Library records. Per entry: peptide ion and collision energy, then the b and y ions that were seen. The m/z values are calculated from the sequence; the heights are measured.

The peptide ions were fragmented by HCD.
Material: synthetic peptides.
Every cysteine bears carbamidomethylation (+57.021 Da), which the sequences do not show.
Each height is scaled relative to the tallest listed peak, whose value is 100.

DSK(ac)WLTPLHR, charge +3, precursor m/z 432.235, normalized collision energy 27
175.1190   8% "y1"
203.0663   5% "b2"
261.6610   42% "y4^2+"
312.1779   23% "y2"
368.7269   2% "y6^2+"
373.1718   24% "b3"
387.1951   2% "b6^2+"
425.2619   13% "y3"
461.7665   7% "y7^2+"
522.3147   100% "y4"
546.8193   9% "y8^2+"
559.2511   12% "b4"
623.3624   24% "y5"
672.3351   8% "b5"
736.4464   10% "y6"
773.3828   1% "b6"
922.5258   2% "y7"

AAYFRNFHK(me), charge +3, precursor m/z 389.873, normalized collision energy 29
143.0815   19% "b2"
161.1284   40% "y1"
298.1874   9% "y2"
358.2036   4% "y5^2+"
431.7378   31% "y6^2+"
445.2558   3% "y3"
513.2694   100% "y7^2+"
548.7880   68% "y8^2+"
559.2987   5% "y4"
715.3998   3% "y5"
862.4683   4% "y6"

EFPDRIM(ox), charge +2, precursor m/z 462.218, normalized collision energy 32
166.0532   7% "y1"
277.1183   6% "b2"
279.1373   3% "y2"
324.1627   76% "y5^2+"
435.2384   10% "y3"
550.2654   45% "y4"
647.3181   100% "y5"
758.3832   7% "b6"

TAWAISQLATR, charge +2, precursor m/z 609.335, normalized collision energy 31
173.0921   17% "b2"
175.1190   10% "y1"
276.1666   9% "y2"
347.2037   13% "y3"
359.1714   29% "b3"
430.2085   30% "b4"
460.2878   10% "y4"
523.2931   8% "y9^2+"
543.2925   5% "b5"
588.3464   17% "y5"
675.3784   100% "y6"
788.4625   84% "y7"
859.4996   85% "y8"
1045.5789   27% "y9"

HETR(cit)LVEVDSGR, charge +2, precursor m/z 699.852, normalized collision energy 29
175.1190   4% "y1"
267.1088   100% "b2"
319.1725   46% "y3"
368.1565   14% "b3"
434.1994   9% "y4"
525.2416   4% "b4"
533.2678   12% "y5"
638.3256   8% "b5"
662.3104   31% "y6"
737.3940   6% "b6"
761.3788   39% "y7"
866.4366   4% "b7"
874.4629   71% "y8"
1031.5480   8% "y9"
1080.5320   8% "b9"
1132.5957   41% "y10"
1261.6383   12% "y11"

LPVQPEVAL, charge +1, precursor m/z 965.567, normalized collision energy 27
211.1441   5% "b2"
302.2074   3% "y3"
310.2125   7% "b3"
438.2711   81% "b4"
528.3028   100% "y5"
535.3239   3% "b5"
656.3614   18% "y6"
664.3665   24% "b6"
755.4298   2% "y7"
763.4349   71% "b7"
834.4720   42% "b8"
852.4825   14% "y8"

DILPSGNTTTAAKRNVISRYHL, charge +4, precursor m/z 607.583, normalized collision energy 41
132.1019   17% "y1"
229.1183   90% "b2"
269.1608   23% "y2"
643.3780   10% "y10^2+"
675.3573   9% "y5"
678.8966   13% "y11^2+"
696.0433   11% "y19^3+"
714.4152   25% "y12^2+"
764.9390   35% "y13^2+"
815.4628   45% "y14^2+"
865.9866   26% "y15^2+"
923.0081   13% "y16^2+"
951.5189   52% "y17^2+"
995.0349   100% "y18^2+"
1001.5527   12% "y8"

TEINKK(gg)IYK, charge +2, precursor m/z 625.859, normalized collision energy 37
147.1128   29% "y1"
231.0975   100% "b2"
310.1761   48% "y2"
344.1816   7% "b3"
397.2502   3% "y5^2+"
414.7323   1% "b6^2+"
423.2602   11% "y3"
454.2716   13% "y6^2+"
458.2245   4% "b4"
510.8137   18% "y7^2+"
575.3350   5% "y8^2+"
586.3195   4% "b5"
665.3981   33% "y4"
793.4930   23% "y5"
828.4574   13% "b6"
907.5359   47% "y6"
941.5414   8% "b7"
1020.6201   30% "y7"
1104.6047   3% "b8"
1149.6626   2% "y8"

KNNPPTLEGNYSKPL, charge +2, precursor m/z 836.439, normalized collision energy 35
229.1547   100% "y2"
243.1452   7% "b2"
357.1881   15% "b3"
357.2496   8% "y3"
444.2816   3% "y4"
454.2408   3% "b4"
533.2698   2% "b10^2+"
607.3450   1% "y5"
614.8015   2% "b11^2+"
652.3413   4% "b6"
658.3483   6% "y12^2+"
765.4254   5% "b7"
778.4094   2% "y7"
894.4680   5% "b8"
907.4520   1% "y8"
951.4894   3% "b9"
1020.5360   1% "y9"
1065.5323   9% "b10"
1218.6365   4% "y11"
1228.5957   4% "b11"
1315.6892   12% "y12"
1443.7227   2% "b13"

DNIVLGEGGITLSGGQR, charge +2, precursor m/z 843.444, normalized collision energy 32
175.1190   4% "y1"
230.0771   76% "b2"
343.1612   77% "b3"
360.1990   2% "y3"
417.2205   7% "y4"
442.2296   26% "b4"
504.2525   16% "y5"
555.3137   4% "b5"
612.3351   2% "b6"
617.3365   8% "y6"
622.8333   1% "y13^2+"
718.3842   24% "y7"
741.3777   2% "b7"
831.4683   6% "y8"
855.4207   1% "b9"
888.4897   14% "y9"
945.5112   48% "y10"
1074.5538   17% "y11"
1131.5753   100% "y12"
1244.6593   68% "y13"
1343.7278   21% "y14"

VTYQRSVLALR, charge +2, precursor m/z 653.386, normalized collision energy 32
175.1190   100% "y1"
201.1234   16% "b2"
288.2030   6% "y2"
359.2401   9% "y3"
471.7958   6% "y8^2+"
472.3242   14% "y4"
553.3275   8% "y9^2+"
571.3926   11% "y5"
603.8513   10% "y10^2+"
648.3464   12% "b5"
658.4246   40% "y6"
735.3784   6% "b6"
834.4468   17% "b7"
947.5309   21% "b8"
1018.5680   55% "b9"
1131.6521   47% "b10"